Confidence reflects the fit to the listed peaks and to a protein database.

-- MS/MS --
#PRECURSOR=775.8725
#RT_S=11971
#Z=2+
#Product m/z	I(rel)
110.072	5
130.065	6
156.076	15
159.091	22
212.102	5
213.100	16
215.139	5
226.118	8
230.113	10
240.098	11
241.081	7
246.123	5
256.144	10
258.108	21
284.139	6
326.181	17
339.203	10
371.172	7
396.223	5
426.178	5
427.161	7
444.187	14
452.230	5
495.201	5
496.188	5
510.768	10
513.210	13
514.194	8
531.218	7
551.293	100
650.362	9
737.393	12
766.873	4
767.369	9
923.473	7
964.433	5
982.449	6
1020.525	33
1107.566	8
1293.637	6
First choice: QEWSPWSVPQIGH (confidence 99%)
Mods: none
Elemental formula: C72H99N19O20
Theoretical neutral mass: 1549.7314 Da
Precursor mass error: -0.6 ppm
Bonds covered: 10 of 12
Taxon: Homo sapiens
Neutral mass: 1549.730 Da
Annotation: 110.072 = immonium H | 156.076 = y1 | 159.091 = immonium W | 213.100 = y2 | 226.118 = internal PQ | 230.113 = a2 | 240.098 = b2-H2O | 241.081 = b2-NH3 | 256.144 = internal PW-CO | 258.108 = b2 | 284.139 = internal PW | 326.181 = y3 | 339.203 = internal PQI | 371.172 = internal WSP | 396.223 = internal PQIG | 426.178 = b3-H2O | 427.161 = b3-NH3 | 444.187 = b3 | 510.768 = y9 2+ | 513.210 = b4-H2O | 514.194 = b4-NH3 | 531.218 = b4 | 551.293 = y5 | 650.362 = y6 | 737.393 = y7 | 766.873 = p-H2O 2+ | 923.473 = y8 | 982.449 = b8-H2O | 1020.525 = y9 | 1107.566 = y10 | 1293.637 = y11

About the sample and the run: This one is from Homo sapiens. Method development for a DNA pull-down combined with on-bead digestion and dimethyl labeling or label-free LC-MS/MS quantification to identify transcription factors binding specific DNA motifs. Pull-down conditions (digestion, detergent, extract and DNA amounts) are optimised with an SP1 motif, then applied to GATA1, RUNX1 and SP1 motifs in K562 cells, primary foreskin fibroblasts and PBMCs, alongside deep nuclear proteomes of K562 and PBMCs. Recorded for this sample: material: peripheral blood mononuclear cell nuclear extract; treatment: none (nuclear proteome); extract: nuclear extract, FASP digest; method: label-free, SAX fractionation; fraction: SAX pH 6. Peptides were fragmented with HCD.